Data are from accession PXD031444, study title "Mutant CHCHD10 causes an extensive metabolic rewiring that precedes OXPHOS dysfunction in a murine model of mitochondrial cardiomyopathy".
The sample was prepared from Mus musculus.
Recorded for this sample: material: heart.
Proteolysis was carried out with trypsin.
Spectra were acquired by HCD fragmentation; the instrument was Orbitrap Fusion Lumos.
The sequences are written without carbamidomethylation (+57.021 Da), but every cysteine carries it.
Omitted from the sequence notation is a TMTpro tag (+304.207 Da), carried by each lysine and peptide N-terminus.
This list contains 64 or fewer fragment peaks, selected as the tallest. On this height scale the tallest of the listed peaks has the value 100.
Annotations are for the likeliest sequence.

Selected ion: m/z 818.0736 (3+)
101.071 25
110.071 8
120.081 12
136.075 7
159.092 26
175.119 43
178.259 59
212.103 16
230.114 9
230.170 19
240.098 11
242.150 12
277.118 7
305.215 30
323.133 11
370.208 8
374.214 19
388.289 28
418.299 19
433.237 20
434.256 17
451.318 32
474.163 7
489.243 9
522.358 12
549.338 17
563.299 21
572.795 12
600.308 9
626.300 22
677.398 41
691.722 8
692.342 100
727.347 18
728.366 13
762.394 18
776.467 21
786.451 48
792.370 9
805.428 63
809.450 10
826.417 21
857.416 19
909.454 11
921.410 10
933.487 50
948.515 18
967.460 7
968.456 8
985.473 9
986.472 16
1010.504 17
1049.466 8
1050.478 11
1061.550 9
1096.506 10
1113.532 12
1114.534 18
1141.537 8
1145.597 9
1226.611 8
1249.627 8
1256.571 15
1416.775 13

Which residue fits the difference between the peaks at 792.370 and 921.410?
Measured gap 129.040 versus residue mass 129.043: a match to glutamate (E).

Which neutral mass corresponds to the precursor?
(m/z − 1.00728) × 3 = 2451.199 Da.

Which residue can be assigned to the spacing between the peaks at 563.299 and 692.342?
Spacing 129.043 -> glutamate (E), residue mass 129.043.

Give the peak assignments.
175.12  y1
792.37  y6
921.41  y7
1049.47  y8
434.26  b1
563.30  b2
692.34  b3
805.43  b4
933.49  b5
1061.55  b6
600.31  y5-CH4SO
728.37  y6-CH4SO
857.42  y7-CH4SO
985.47  y8-CH4SO
1113.53  y9-CH4SO
1226.61  y10-CH4SO
370.21  int(LQQ)
101.07  Imm-Q
305.22  whole tag

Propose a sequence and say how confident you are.
EEELQQTLQQEQNM(ox)LDR (confidence 99%)

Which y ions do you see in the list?
y1, y6, y7 and y8.

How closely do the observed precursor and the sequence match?
Since the calculated m/z is 818.0697, the error works out to +4.8 ppm.